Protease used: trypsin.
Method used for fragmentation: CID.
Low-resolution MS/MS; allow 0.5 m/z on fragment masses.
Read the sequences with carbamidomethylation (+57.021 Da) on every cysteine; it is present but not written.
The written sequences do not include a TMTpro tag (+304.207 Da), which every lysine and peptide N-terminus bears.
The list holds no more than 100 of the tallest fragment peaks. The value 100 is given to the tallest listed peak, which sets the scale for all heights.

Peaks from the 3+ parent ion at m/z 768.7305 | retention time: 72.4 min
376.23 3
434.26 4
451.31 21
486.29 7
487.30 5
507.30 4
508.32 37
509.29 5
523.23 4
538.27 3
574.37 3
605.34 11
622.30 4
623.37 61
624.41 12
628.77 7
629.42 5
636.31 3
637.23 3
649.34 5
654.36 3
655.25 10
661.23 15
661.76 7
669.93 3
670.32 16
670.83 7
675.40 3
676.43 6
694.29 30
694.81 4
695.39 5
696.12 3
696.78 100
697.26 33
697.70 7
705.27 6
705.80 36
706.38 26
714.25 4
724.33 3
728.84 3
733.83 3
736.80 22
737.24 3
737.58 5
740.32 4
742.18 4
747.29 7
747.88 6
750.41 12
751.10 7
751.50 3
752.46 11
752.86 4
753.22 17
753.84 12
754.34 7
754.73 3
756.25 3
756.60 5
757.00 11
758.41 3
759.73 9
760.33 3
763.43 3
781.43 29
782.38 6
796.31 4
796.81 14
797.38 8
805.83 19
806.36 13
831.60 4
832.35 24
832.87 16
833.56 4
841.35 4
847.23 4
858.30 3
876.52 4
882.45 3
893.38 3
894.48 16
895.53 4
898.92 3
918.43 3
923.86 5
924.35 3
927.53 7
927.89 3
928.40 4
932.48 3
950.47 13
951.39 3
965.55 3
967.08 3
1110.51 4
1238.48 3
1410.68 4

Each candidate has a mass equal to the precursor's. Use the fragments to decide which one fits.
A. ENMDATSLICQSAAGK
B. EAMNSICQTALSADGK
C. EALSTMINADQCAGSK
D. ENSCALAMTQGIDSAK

B

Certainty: secure
Peaks accounted for: 451.31 [y1+] | 508.32 [y2+] | 623.37 [y3+] | 694.29 [y4+] | 781.43 [y5+] | 894.48 [y6+] | 965.55 [y7+] | 636.31 [b3+] | 750.41 [b4+] | 950.47 [b6+] | 1110.51 [b7+] | 1238.48 [b8+] | 670.32 [b9++] | 1410.68 [b10+] | 705.80 [b10++] | 805.83 [b12++] | 898.92 [b14++] | 605.34 [y3-H2O+] | 676.43 [y4-H2O+] | 763.43 [y5-H2O+] | 876.52 [y6-H2O+] | 932.48 [b6-H2O+] | 661.23 [b9-H2O++] | 696.78 [b10-H2O++] | 796.81 [b12-H2O++] | 832.35 [b13-H2O++] | 753.84 [b11-H2O++ or b11-NH3++] | 509.29 [y2+ isotope] | 624.41 [y3+ isotope] | 782.38 [y5+ isotope] | 895.53 [y6+ isotope] | 951.39 [b6+ isotope]